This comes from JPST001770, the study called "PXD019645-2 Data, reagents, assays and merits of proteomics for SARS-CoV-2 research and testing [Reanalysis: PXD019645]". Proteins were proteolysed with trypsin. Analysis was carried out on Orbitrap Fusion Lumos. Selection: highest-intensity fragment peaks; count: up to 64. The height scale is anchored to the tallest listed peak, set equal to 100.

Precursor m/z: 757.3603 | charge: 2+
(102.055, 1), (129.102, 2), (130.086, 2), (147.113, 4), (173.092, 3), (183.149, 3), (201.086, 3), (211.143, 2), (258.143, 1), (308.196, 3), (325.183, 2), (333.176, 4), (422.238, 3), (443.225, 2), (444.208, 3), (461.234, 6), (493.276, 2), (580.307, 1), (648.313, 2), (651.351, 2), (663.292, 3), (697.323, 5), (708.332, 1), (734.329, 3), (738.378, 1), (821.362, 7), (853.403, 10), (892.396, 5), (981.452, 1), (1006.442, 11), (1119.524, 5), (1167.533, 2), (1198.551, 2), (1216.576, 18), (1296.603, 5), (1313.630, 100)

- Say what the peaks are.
    147.11 y1
  333.18 y3
  461.23 y4
  663.29 y6
  734.33 y7
  821.36 y8
  892.40 y9
  1006.44 y10
  1119.52 y11
  1216.58 y12
  1313.63 y13
  201.09 b2
  129.10 y1-H2O
  130.09 y1-NH3
  258.14 y2-H2O
  443.23 y4-H2O
  444.21 y4-NH3
  1296.60 y13-NH3
  648.31 y13-H2O^2
  173.09 a2
  183.15 int(PL-CO)
  211.14 int(PL)
  308.20 int(PPL)
  422.24 int(PPLN)
  493.28 int(PPLNA)
  580.31 int(PPLNAS)
  102.06 imm(E)

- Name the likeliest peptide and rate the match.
  AEPPLNASASDQGEK (very strong, 99%)

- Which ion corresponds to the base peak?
  The peak at m/z 1313.630 is assigned to y13, which represents the last 13 residues (PPLNASASDQGEK), charge 1+.

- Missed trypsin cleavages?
  None present.

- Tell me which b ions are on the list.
  b2.

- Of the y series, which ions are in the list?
  y1, y3, y4, y6, y7, y8, y9, y10, y11, y12 and y13.